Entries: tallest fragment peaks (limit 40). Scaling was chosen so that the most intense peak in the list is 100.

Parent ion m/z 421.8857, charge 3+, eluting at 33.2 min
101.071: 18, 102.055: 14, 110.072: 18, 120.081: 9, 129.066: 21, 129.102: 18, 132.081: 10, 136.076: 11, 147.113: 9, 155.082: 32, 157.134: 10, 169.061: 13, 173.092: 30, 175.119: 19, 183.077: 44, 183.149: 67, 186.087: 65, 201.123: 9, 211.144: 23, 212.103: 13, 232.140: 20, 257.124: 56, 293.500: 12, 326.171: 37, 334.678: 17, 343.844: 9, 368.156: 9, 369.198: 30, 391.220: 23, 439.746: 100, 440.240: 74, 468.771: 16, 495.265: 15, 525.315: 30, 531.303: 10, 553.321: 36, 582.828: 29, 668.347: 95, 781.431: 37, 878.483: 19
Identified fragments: {"101.07": "immonium Q", "102.06": "a1", "110.07": "immonium H", "129.07": "int AG", "173.09": "a2", "175.12": "y1", "183.08": "b2-18", "183.15": "int PL-28", "186.09": "int GQ", "211.14": "int PL", "232.14": "y2", "257.12": "int AGQ", "326.17": "int PLD", "334.68": "y6^2", "368.16": "b4-18", "369.20": "y3", "391.22": "y7^2", "439.75": "y8^2", "440.24": "y4", "495.27": "y9-17^2", "553.32": "y5", "668.35": "y6", "781.43": "y7", "878.48": "y8"}
Peptide: EAGQPLDIAHGR, very strong
Modified residues: none; Calculated mass: 1262.6367 Da; Precursor mass error: -1.2 ppm; Intensity explained: 79%; Protein: Cell division coordinator CpoB (ybgF, A0A3G8M3X0); Protein positions: 173-184; Residues whose order the peaks leave open: E1-Q4

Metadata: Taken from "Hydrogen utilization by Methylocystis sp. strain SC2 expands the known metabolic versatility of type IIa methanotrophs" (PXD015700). The sample under study is from Methylocystis hydrogenophila. Protease for the digest: trypsin. Instrument = Q Exactive.